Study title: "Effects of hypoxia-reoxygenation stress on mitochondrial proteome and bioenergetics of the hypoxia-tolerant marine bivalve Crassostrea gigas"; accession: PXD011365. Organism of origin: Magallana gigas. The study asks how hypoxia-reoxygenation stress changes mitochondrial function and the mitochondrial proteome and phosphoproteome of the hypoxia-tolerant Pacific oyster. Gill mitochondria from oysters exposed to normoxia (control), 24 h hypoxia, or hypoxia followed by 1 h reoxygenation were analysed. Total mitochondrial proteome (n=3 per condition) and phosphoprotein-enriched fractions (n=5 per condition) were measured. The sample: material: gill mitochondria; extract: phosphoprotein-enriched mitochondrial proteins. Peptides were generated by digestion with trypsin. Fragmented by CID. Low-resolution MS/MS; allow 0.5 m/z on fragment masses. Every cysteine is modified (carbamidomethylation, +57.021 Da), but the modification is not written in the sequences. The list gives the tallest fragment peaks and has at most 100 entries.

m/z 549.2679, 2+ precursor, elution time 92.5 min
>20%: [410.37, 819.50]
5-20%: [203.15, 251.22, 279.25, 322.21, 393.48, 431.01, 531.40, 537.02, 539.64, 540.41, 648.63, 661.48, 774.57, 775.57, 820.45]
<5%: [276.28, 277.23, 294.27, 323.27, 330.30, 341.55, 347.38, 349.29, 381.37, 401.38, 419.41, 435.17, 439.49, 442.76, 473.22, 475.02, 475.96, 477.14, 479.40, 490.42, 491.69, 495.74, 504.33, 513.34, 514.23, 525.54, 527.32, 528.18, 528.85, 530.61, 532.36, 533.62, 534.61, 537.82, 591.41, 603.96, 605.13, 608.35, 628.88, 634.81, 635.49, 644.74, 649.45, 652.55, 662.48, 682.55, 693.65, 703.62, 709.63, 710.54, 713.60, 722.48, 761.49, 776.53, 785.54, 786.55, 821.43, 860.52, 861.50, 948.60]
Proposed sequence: FMPMTAMIR - 99%
PTMs: none
Molecular formula: C48H80N12O11S3
Monoisotopic mass: 1096.5232 Da
Precursor error: -1.7 ppm
Intensity explained: 48%
Fragment matches:
251.22: a2
279.25: b2
410.37: y7^2
591.41: y5
819.50: y7
820.45: y7 isotope